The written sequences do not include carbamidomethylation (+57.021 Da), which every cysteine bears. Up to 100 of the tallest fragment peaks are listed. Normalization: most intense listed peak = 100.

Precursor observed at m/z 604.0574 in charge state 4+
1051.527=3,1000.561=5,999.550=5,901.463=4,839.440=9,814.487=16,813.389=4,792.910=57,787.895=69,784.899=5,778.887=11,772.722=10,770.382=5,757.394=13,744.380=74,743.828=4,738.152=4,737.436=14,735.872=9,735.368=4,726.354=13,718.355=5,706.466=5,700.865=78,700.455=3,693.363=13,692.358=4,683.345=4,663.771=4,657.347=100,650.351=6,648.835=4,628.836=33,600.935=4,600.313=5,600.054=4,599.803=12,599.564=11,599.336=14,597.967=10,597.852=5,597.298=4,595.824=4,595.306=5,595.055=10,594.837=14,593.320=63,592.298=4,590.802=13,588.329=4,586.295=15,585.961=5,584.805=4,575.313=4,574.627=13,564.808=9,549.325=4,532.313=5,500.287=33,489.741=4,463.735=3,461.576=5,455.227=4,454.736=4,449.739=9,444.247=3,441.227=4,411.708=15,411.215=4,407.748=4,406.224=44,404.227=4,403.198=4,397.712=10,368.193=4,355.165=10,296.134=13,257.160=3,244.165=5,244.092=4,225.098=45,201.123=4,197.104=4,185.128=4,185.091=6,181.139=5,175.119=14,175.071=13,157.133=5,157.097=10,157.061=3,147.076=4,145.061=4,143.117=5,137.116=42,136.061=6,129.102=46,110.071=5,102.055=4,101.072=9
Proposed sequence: PSKNQGGGLSSSGAGEGQGPKKQTR [high]
Modified residues: none
Theoretical neutral mass: 2412.2106 Da
Precursor mass error: -4.2 ppm
Matched intensity: 56%
Bond coverage: 17 of 24
Organism: Homo sapiens
Residues the ladder does not order: N4-G6, G17-Q18, G19-K21, Q23-T24
Explained peaks: 101.072 immonium Q | 102.055 immonium E | 145.061 int SG | 147.076 int SS-CO | 157.061 int SS-H2O | 157.097 b3++ | 175.071 int SS | 175.119 y1 | 185.091 b2 | 201.123 int LS | 244.092 int GEG | 257.160 int KQ | 355.165 b8-NH3++ | 404.227 y3 | 407.748 y7++ | 411.215 b9-H2O++ | 411.708 b9-NH3++ | 454.736 b10-H2O++ | 455.227 b10-NH3++ | 463.735 b10++ | 500.287 y9++ | 532.313 y4 | 564.808 y10++ | 584.805 y11-NH3++ | 593.320 y11++ | 599.564 precursor-H2O++++ | 599.803 precursor-NH3++++ | 600.054 precursor-NH3++++ M+1 | 628.836 y12++ | 648.835 y13-NH3++ | 657.347 y13++ | 692.358 y14-NH3++ | 700.865 y14++ | 726.354 b8 | 735.368 y15-H2O++ | 735.872 y15-NH3++ | 744.380 y15++ | 772.722 y24+++ | 778.887 y16-H2O++ | 787.895 y16++ | 814.487 y7 | 839.440 b9 | 901.463 y19++

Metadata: Sample from Homo sapiens. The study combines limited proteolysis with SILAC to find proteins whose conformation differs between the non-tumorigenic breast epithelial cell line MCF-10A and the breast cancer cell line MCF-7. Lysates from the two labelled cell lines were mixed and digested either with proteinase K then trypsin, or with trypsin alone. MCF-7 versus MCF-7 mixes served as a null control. The sample: material: cell lysate; method: SILAC, Q Exactive; silac pair: MCF-10A vs MCF-7. Precursors were fragmented using HCD.